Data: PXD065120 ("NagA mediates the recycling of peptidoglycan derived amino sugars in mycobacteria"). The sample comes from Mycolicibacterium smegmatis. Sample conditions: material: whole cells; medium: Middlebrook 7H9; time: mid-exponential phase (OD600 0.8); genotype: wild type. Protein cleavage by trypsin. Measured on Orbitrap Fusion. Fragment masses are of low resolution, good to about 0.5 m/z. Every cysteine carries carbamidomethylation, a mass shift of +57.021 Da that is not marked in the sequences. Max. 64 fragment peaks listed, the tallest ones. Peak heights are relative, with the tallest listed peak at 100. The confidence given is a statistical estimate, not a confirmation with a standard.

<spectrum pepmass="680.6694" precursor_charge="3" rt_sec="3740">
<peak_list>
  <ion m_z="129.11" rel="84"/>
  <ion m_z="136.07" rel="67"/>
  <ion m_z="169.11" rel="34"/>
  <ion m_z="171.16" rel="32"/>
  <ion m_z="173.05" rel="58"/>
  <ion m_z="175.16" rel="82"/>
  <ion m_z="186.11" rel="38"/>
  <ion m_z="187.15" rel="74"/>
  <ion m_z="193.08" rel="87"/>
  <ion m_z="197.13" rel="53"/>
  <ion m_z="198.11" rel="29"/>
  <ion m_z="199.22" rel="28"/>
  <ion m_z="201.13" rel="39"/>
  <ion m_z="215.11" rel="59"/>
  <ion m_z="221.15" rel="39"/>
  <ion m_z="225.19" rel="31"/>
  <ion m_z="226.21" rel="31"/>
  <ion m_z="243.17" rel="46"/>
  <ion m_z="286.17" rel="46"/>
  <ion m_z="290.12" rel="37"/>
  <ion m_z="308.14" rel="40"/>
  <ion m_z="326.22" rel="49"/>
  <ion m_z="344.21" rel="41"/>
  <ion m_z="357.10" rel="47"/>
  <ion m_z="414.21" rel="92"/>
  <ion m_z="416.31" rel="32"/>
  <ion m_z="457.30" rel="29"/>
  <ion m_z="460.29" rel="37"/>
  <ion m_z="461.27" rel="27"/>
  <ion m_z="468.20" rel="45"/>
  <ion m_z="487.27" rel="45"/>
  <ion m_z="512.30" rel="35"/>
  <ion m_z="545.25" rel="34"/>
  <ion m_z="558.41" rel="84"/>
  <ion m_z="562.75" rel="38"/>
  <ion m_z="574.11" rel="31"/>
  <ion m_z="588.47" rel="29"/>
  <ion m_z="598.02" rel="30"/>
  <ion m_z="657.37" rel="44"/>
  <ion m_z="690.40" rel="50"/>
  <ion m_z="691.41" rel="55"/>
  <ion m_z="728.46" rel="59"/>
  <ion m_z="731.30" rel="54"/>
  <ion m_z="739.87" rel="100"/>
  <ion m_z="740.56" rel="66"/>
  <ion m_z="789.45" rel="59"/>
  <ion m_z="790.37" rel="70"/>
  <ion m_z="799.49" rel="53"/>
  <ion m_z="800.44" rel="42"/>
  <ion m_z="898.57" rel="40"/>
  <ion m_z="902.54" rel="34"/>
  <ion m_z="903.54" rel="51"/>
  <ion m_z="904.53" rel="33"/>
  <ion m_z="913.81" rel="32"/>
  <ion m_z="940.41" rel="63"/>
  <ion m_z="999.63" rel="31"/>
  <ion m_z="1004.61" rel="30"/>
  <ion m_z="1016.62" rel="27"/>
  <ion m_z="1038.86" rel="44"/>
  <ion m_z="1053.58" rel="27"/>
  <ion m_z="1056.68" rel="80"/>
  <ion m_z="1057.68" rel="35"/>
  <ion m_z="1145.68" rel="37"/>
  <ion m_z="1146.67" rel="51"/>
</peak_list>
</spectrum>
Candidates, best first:
* QNMGMPGMHGTVAAVAALQR (99%)
Modified residues: none; Chemical formula: C84H142N28O25S3; Precursor mass error: +0.0 ppm; Share of listed intensity explained: 29%; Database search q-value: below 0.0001; From protein: Acetolactate synthase (ilvB, I7FZV4); Protein positions: 284-303; Protein's organism: Mycolicibacterium smegmatis; Observed mass: 2038.986 Da; Residues whose order the peaks leave open: Q1-N2, M3-M5, G7-H9, L18-Q19
Marked peaks:
175.16	y1
215.11	a2
243.17	b2
416.31	y3
487.27	y4
558.41	y5
588.47	y12-H2O++
657.37	y6
691.41	y14++
728.46	y7
739.87	y15++
799.49	y8
898.57	y9
999.63	y10
1056.68	y11
1057.68	y11 M+1